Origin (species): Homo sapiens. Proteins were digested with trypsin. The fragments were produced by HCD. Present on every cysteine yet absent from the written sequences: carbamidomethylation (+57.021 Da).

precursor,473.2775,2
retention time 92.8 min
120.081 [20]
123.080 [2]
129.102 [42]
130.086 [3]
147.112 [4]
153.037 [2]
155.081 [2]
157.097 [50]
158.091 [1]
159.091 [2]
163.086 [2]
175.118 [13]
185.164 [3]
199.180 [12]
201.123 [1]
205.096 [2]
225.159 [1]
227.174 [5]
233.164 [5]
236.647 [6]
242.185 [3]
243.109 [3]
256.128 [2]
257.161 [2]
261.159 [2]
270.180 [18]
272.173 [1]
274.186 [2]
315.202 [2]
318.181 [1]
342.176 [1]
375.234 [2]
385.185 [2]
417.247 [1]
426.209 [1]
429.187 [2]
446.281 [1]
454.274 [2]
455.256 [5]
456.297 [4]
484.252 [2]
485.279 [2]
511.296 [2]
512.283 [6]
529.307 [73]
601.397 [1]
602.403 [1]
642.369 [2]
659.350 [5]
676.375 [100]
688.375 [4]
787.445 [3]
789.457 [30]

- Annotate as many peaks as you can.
  immonium F (120.081); a1 (129.102); internal-GP (155.081); b1 (157.097); y1-NH3 (158.091); y1 (175.118); internal-TV (201.123); internal-FG (205.096); internal-LF-CO (233.164); y4++ (236.647); a2 (242.185); internal-GPT (256.128); y2-NH3 (257.161); internal-LF (261.159); b2 (270.180); y2 (274.186); internal-LFG (318.181); y3 (375.234); b3 (417.247); y4-H2O (454.274); y4-NH3 (455.256); y5-H2O (511.296); y5-NH3 (512.283); y5 (529.307); y6-NH3 (659.350); y6 (676.375); y7 (789.457)

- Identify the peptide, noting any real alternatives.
  (+43.01)-LLFGPTVR
Estimated confidence: 99%

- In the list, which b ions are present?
  b1, b2 and b3.

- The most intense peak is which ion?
  Identity of m/z 676.375: y6 - the last 6 residues (FGPTVR), charge 1+.